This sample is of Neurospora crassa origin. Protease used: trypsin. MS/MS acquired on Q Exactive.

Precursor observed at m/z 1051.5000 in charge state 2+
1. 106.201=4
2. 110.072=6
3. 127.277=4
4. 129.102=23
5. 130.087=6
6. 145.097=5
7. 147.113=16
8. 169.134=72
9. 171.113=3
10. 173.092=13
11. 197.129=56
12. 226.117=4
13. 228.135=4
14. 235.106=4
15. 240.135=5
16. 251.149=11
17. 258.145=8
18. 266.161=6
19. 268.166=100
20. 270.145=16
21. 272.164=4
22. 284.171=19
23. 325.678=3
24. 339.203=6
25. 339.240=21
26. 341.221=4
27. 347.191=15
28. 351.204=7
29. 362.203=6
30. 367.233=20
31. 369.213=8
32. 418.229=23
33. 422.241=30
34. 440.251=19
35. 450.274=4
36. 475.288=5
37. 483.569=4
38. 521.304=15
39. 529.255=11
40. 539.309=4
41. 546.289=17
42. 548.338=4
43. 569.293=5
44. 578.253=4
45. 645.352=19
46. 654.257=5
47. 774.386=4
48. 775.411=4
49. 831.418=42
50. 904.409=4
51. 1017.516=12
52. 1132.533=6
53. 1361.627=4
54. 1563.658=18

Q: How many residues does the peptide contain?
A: 21 residues.

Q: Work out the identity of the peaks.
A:
147.113  y1+
347.191  y3+
418.229  y4+
546.289  y5+
645.352  y6+
774.386  y7+
831.418  y8+
1017.516  y10+
1132.533  y11+
1361.627  y13+
1563.658  y15+
173.092  b2+
270.145  b3+
369.213  b4+
440.251  b5+
539.309  b6+
129.102  y1-H2O+
130.087  y1-NH3+
258.145  y2-H2O+
529.255  y5-NH3+
351.204  b4-H2O+
422.241  b5-H2O+
521.304  b6-H2O+
145.097  a2+
169.134  internal PV-CO
171.113  internal VA
197.129  internal PV
228.135  internal VQ
268.166  internal APV
339.203  internal APVA
367.233  internal PVAV
569.293  internal PVAVSD

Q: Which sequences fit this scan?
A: TAPVAVSDNDDSVGEVQAAEK
ID confidence: secure